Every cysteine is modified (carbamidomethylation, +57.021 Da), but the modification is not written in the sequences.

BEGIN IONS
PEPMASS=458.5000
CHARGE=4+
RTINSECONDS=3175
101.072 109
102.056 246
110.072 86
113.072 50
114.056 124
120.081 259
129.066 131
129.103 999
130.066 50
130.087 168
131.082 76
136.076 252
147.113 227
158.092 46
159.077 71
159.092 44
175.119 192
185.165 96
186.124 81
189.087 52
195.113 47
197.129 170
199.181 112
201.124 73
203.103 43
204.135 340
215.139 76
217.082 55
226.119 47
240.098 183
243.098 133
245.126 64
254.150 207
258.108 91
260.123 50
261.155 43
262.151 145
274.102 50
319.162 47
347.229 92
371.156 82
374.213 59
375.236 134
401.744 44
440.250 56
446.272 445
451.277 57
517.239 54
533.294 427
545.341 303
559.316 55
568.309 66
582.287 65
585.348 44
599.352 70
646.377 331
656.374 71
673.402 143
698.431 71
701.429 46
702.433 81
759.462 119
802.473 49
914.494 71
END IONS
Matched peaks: 147.11: y1 +K | 204.14: y2 +G | 319.16: y3 +D | 701.43: y6 +RIL | 802.47: y7 +T | 401.74: y7(2+) | 451.28: y8(2+) +V | 559.32: y10(2+) +SE | 129.10: y1-18 | 130.09: y1-17 | 186.12: y2-18 | 440.25: b4-18 | 568.31: b5-18 | 102.06: a1 | 215.14: a2 | 101.07: imm(Q)
Peptide candidates:
1. EIKSQQSEVTRILDGK	90%
Modified residues: none
Chemical formula: C77H135N23O28
Theoretical neutral mass: 1829.9847 Da
Error: -7.5 ppm
Matched intensity: 32%
Backbone bonds with an ion: 7 of 15
Species: Homo sapiens
Precursor neutral mass: 1829.971 Da
Residues the ladder does not order: E1-Q6, S7-E8, R11-L13

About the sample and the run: The sample was taken from Homo sapiens. Sample conditions: material: peripheral blood mononuclear cells; treatment: inflammatory stimulation; extract: cytoplasmic protein fraction; method: Q Exactive, shotgun LC-MS/MS. Enzymatic digestion was performed using trypsin. Fragmented using HCD.